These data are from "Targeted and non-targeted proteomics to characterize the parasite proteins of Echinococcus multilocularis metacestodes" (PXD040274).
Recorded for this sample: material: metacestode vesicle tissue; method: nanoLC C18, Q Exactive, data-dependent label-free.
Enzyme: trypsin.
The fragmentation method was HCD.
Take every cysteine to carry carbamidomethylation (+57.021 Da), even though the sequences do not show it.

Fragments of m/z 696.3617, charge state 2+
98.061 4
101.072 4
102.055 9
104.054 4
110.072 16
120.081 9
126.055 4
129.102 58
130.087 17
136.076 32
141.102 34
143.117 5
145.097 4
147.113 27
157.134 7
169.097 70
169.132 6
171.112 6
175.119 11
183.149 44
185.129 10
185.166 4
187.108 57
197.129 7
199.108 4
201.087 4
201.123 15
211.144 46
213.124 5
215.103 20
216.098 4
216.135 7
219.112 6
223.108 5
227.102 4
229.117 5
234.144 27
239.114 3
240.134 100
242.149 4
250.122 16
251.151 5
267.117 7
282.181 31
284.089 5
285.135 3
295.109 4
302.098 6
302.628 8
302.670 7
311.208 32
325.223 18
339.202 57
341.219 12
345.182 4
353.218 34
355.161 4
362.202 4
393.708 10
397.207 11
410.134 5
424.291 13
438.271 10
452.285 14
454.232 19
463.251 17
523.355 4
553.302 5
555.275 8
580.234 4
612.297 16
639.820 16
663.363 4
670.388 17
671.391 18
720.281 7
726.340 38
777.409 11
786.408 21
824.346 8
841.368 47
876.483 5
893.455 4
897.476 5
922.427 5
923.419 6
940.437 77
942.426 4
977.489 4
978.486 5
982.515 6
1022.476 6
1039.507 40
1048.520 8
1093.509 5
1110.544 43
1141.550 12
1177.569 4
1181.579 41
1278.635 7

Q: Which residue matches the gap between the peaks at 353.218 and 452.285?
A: Peak-to-peak difference 99.067; matches valine (V), residue mass 99.068.

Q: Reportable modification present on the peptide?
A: No reportable modification.

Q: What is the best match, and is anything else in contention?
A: LPAAVVDNGTGYSK
Confidence in the match: 0.99
Alternatives: none

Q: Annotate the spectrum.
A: 147.11 y1, 234.14 y2, 397.21 y3, 454.23 y4, 555.28 y5, 612.30 y6, 726.34 y7, 841.37 y8, 940.44 y9, 1039.51 y10, 1110.54 y11, 1181.58 y12, 1278.64 y13, 639.82 y13²⁺, 211.14 b2, 282.18 b3, 353.22 b4, 452.29 b5, 129.10 y1-H2O, 130.09 y1-NH3, 216.14 y2-H2O, 355.16 y7-NH3²⁺, 824.35 y8-NH3, 922.43 y9-H2O, 923.42 y9-NH3, 1022.48 y10-NH3, 1093.51 y11-NH3, 978.49 b11-NH3, 1141.55 b12-NH3, 183.15 a2, 325.22 a4, 424.29 a5, 141.10 int(PA-CO), 143.12 int(AV-CO), 169.10 int(PA), 171.11 int(AV), 216.10 int(GTG), 240.13 int(PAA), 242.15 int(AAV), 339.20 int(PAAV), 341.22 int(AAVV), 438.27 int(PAAVV), 553.30 int(PAAVVD), 136.08 imm Y
Likely also present: DVEGDVNTVTQSK, 2+, precursor 696.33. Ions: 215.10 b2, 362.20 y3, 463.25 y4, 663.36 y6, 777.41 y7, 876.48 y8, 1048.52 y10, 1177.57 y11